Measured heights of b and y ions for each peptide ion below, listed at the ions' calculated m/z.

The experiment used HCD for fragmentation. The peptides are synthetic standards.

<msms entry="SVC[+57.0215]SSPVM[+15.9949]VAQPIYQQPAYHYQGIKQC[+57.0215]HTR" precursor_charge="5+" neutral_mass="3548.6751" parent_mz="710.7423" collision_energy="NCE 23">
<mzs>175.119 187.108 207.116 347.138 434.170 471.751 521.202 586.955 672.327 714.352 717.324 726.681 764.376 795.883 796.727 829.410 831.402 839.413 864.359 879.928 943.958 963.427 1007.987 1034.464 1089.519 1162.523 1194.587</mzs>
<intensities>1 10 2 6 1 1 3 5 3 2 4 11 2 2 100 2 2 9 9 16 4 5 5 3 8 2 6</intensities>
<assignment>"y1" "b2" "y3^2" "b3" "b4" "y7^2" "b5" "y14^3" "y16^3" "y11^2" "b7" "y17^3" "y18^3" "y12^2" "y19^3" "y6" "y13^2" "y20^3" "b8" "y14^2" "y15^2" "b9" "y16^2" "b10" "y17^2" "b11" "y19^2"</assignment>
</msms>

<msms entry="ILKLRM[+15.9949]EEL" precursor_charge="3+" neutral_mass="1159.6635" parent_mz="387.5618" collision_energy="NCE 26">
<mzs>132.102 227.175 312.731 355.270 386.249 450.770 467.755 468.354 515.292 524.297 624.456 693.324 806.408 934.503</mzs>
<intensities>39 18 2 2 3 18 44 1 100 100 1 4 15 2</intensities>
<assignment>"y1" "b2" "b5^2" "b3" "b6^2" "b7^2" "y7^2" "b4" "b8^2" "y8^2" "b5" "y5" "y6" "y7"</assignment>
</msms>

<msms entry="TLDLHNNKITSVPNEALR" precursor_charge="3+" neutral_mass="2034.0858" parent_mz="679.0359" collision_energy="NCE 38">
<mzs>175.119 215.139 288.203 330.166 350.193 359.240 488.283 580.309 602.326 694.352 699.378 798.447 808.395 885.479 936.490 986.527 1099.611 1227.706</mzs>
<intensities>18 16 5 16 6 8 7 5 14 6 100 8 6 18 5 38 10 2</intensities>
<assignment>"y1" "b2" "y2" "b3" "y6^2" "y3" "y4" "b5" "y5" "b6" "y6" "y7" "b7" "y8" "b8" "y9" "y10" "y11"</assignment>
</msms>

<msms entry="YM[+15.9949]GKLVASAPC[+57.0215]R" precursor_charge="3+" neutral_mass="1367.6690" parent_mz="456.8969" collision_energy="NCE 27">
<mzs>175.119 216.605 248.615 252.123 295.639 305.157 311.106 331.158 335.150 354.691 368.127 390.210 432.202 433.726 437.234 469.244 496.222 501.282 503.239 529.792 590.271 603.310 609.307 661.309 708.375 760.377 779.412 866.444 873.461 937.481</mzs>
<intensities>5 32 1 7 1 1 10 2 5 5 2 4 100 4 1 3 4 1 24 15 63 22 10 50 8 10 4 4 6 1</intensities>
<assignment>"y1" "y3^2" "b4^2" "y4^2" "y5^2" "b5^2" "b2" "y6^2" "y2" "b6^2" "b3" "b7^2" "y3" "b8^2" "y8^2" "b9^2" "b4" "y9^2" "y4" "y10^2" "y5" "y11^2" "b5" "y6" "b6" "y7" "b7" "b8" "y8" "b9"</assignment>
</msms>

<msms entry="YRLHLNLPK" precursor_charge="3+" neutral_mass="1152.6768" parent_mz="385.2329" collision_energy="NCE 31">
<mzs>147.113 244.166 285.661 320.172 342.203 357.250 361.221 399.224 433.256 455.767 471.293 570.315 584.377 683.399 797.442 910.526</mzs>
<intensities>11 41 15 9 17 5 1 100 11 12 8 51 5 6 18 3</intensities>
<assignment>"y1" "y2" "b4^2" "b2" "b5^2" "y3" "y6^2" "b6^2" "b3" "b7^2" "y4" "b4" "y5" "b5" "b6" "b7"</assignment>
</msms>

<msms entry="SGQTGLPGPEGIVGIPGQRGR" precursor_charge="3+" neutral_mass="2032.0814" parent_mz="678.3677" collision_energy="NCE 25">
<mzs>145.061 273.119 335.691 374.167 431.188 544.273 555.331 641.325 668.378 696.889 745.415 801.957 830.468 880.992 924.442</mzs>
<intensities>1 3 1 3 2 9 1 1 2 2 100 5 14 13 1</intensities>
<assignment>"b2" "b3" "y6^2" "b4" "b5" "b6" "y11^2" "b7" "y13^2" "y14^2" "y15^2" "y16^2" "y17^2" "y18^2" "b10"</assignment>
</msms>